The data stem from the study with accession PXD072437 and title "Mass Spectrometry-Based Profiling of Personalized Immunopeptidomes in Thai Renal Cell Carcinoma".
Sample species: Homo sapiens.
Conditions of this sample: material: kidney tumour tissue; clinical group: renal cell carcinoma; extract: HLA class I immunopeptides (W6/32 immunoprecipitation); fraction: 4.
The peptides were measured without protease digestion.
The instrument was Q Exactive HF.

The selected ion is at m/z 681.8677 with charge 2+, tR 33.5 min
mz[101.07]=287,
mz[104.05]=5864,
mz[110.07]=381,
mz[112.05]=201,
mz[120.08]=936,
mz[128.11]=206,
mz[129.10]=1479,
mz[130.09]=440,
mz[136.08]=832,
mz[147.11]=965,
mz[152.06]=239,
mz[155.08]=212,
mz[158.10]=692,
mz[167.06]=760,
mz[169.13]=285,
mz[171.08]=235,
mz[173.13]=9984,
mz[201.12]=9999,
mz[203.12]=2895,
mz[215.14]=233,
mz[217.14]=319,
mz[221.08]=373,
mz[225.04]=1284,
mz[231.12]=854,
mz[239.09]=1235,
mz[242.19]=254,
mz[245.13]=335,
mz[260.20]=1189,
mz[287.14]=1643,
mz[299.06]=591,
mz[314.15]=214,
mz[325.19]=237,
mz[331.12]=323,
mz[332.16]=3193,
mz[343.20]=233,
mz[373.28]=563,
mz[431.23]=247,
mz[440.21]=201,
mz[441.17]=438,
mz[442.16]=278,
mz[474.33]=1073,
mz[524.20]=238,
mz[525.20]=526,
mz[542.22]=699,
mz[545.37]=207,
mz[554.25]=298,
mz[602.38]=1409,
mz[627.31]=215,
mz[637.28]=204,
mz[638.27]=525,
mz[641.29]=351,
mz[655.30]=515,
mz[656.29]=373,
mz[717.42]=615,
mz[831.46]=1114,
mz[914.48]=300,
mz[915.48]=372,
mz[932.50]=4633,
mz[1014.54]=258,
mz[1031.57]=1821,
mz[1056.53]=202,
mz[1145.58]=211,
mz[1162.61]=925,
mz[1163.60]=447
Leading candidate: SLMVTNDGATILK
Estimated probability: 99%
Calculated mass: 1361.7225 Da
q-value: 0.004
Species: Homo sapiens
Residues the ladder does not order: S1-L2
Annotated peaks: 147.11 -> y1 | 260.20 -> y2 | 373.28 -> y3 | 474.33 -> y4 | 545.37 -> y5 | 602.38 -> y6 | 717.42 -> y7 | 831.46 -> y8 | 932.50 -> y9 | 1031.57 -> y10 | 1162.61 -> y11 | 201.12 -> b2 | 332.16 -> b3 | 431.23 -> b4 | 129.10 -> y1-H2O | 130.09 -> y1-NH3 | 242.19 -> y2-H2O | 915.48 -> y9-NH3 | 1014.54 -> y10-NH3 | 1145.58 -> y11-NH3 | 314.15 -> b3-H2O | 173.13 -> a2 | 203.12 -> int(MV-CO) | 215.14 -> int(TI) | 217.14 -> int(LM-CO) | 231.12 -> int(MV) | 245.13 -> int(LM) | 331.12 -> int(TND) | 343.20 -> int(GATI) | 104.05 -> Imm-M